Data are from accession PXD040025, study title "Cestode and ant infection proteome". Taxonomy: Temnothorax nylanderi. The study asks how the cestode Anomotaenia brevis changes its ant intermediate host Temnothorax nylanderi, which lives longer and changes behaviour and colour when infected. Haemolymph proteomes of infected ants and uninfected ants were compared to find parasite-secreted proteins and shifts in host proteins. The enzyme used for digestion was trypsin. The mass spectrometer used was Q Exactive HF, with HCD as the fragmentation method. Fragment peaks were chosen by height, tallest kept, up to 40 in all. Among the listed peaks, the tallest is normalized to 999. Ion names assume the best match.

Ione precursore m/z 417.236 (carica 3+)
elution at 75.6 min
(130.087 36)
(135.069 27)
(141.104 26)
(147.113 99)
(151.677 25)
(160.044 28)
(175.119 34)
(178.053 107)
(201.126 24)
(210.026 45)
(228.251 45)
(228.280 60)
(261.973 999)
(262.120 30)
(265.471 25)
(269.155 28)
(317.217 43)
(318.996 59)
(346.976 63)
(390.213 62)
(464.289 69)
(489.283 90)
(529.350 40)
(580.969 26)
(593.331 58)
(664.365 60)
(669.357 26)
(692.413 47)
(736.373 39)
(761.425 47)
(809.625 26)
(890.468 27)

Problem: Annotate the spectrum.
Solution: [(130.087, "y1-NH3"), (147.113, "y1"), (317.217, "y3"), (390.213, "b3"), (464.289, "y4"), (489.283, "b4"), (593.331, "y5"), (664.365, "y6"), (761.425, "y7")]

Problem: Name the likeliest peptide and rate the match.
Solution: KFNVPAEFGLK, 99%

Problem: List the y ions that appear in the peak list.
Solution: y1, y3, y4, y5, y6 and y7.

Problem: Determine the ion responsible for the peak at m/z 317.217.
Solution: The peak at m/z 317.217 is y3: the last 3 residues (GLK), charge 1+.

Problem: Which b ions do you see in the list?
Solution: b3 and b4.

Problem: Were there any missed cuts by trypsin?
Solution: 1 missed: after K1.